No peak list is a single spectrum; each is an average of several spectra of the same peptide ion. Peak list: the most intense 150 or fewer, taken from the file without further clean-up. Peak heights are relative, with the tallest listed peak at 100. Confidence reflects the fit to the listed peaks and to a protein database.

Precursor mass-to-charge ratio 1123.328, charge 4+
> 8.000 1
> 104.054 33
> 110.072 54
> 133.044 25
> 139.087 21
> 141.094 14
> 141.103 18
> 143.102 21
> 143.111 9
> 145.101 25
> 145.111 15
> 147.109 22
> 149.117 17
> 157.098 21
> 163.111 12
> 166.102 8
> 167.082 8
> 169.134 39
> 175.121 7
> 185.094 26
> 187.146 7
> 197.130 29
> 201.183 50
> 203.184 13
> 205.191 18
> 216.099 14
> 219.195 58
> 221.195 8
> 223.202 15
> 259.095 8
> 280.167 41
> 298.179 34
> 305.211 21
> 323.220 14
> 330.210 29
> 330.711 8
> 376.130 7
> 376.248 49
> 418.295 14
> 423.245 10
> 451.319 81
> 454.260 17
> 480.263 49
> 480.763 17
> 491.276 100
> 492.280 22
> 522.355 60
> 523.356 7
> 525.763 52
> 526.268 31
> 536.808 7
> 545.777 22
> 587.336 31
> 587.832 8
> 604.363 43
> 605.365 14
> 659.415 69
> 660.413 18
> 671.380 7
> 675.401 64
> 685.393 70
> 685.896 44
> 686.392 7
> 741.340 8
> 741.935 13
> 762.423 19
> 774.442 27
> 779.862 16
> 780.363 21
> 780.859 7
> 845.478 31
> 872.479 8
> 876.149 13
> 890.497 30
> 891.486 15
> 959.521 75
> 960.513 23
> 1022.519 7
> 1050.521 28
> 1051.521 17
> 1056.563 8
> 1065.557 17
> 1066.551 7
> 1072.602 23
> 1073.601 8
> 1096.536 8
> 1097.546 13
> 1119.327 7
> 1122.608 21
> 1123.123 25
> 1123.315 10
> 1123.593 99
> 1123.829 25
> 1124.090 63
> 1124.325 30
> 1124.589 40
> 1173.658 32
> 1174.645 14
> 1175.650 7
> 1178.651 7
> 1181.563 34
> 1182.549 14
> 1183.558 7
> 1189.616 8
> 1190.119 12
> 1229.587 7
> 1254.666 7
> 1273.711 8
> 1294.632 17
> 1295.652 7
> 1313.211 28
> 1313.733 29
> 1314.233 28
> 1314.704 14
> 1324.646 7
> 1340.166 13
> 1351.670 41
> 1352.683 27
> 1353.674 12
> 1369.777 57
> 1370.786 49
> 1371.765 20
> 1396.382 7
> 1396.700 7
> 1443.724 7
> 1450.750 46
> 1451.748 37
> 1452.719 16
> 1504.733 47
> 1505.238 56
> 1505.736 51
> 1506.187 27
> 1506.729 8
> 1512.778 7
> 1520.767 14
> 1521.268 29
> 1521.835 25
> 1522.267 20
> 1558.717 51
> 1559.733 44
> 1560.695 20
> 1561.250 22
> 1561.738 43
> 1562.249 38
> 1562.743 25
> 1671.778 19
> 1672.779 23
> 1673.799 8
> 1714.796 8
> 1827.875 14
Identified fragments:
y1 451.319
y2 522.355
y3 659.415
y3++ 330.210
y4 774.442
y5 845.478
y5++ 423.245
y6 959.521
y6++ 480.263
y7 1072.602
y7++ 536.808
y8 1173.658
y8++ 587.336
y10 1369.777
y10++ 685.393
y11++ 741.935
y25++ 1520.767
b1 376.248
b2 491.276
b3 604.363
b4 675.401
b5 762.423
b6 890.497
b7 1050.521
b8 1181.563
b9 1294.632
b10 1351.670
b11 1450.750
b19++ 1189.616
b25++ 1504.733
b26++ 1561.250
b6-H2O 872.479
a7 1022.519
parent++++ 1123.315
internal-GV 157.098
internal-PS-H2O 167.082
internal-VP-CO 169.134
internal-PS 185.094
internal-VP 197.130
internal-SQ 216.099
internal-PVT-H2O 280.167
internal-PVT 298.179
internal-SQC(+57.02) 376.130
Imm-M 104.054
Imm-H 110.072
Imm-C(cam) 133.044
tag ion 305.211
y3++ iso1 330.711
y6++ iso1 480.763
b2 iso1 492.280
y2 iso1 523.356
y8++ iso1 587.832
b3 iso1 605.365
y3 iso1 660.413
y10++ iso1 685.896
y10++ iso2 686.392
b6 iso1 891.486
y6 iso1 960.513
b7 iso1 1051.521
y7 iso1 1073.601
y8 iso1 1174.645
y8 iso2 1175.650
b8 iso1 1182.549
b8 iso2 1183.558
b19++ iso1 1190.119
b9 iso1 1295.652
b10 iso1 1352.683
b10 iso2 1353.674
y10 iso1 1370.786
b11 iso1 1451.748
b25++ iso1 1505.238
b25++ iso2 1505.736
y25++ iso1 1521.268
b26++ iso1 1561.738
b26++ iso2 1562.249
b26++ iso3 1562.743
Match: (+304.21)-ADLASQC(+57.02)MLGVPSYDRPLVQGDTNDLPVTINADHAK(+304.21) (prob. 0.99)
Elemental formula: C179[13C]14H313N53[15N]2O63S2
Calculated mass: 4489.2831 Da
Backbone bonds with an ion: 22 of 35
Species: Escherichia coli
Residues the ladder does not order: P12-V19, Q20-D25, P27-V28

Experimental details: The sample was sourced from Escherichia coli. Fragmentation by HCD.